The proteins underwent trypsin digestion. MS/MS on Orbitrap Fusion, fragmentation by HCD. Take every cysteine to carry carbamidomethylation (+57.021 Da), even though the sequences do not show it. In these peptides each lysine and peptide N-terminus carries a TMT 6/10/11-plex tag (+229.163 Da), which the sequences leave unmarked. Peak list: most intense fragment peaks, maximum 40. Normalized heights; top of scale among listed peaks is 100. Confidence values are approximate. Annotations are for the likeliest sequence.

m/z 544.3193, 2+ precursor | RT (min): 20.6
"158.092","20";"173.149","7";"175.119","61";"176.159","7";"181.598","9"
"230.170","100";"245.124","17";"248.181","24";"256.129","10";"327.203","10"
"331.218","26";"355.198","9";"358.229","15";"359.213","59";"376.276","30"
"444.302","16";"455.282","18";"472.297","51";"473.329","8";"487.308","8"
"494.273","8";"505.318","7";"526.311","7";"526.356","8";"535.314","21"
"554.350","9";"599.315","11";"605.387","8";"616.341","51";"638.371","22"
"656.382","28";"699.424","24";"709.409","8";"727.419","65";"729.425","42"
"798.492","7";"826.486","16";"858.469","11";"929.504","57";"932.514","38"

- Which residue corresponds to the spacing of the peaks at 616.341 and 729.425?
  They sit 113.084 apart, and that matches leucine or isoleucine (L/I) (residue mass 113.084).

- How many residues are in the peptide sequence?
  8 residues in total.

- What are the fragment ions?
  175.119 -> y1 | 616.341 -> y6 | 729.425 -> y7 | 359.213 -> b1 | 472.297 -> b2 | 656.382 -> b4 | 727.419 -> b5 | 826.486 -> b6 | 158.092 -> y1-17 | 245.124 -> y2-17 | 599.315 -> y6-17 | 638.371 -> b4-18 | 709.409 -> b5-18 | 331.218 -> a1 | 444.302 -> a2 | 699.424 -> a5 | 798.492 -> a6 | 535.314 -> prec-18(2+) | 256.129 -> internal PSA | 355.198 -> internal PSAV | 230.170 -> whole tag

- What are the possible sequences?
  ELPSAVSR
Estimated probability: 99%
Also possible: -

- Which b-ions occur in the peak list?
  b1, b2, b4, b5 and b6.

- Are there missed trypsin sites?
  No, none.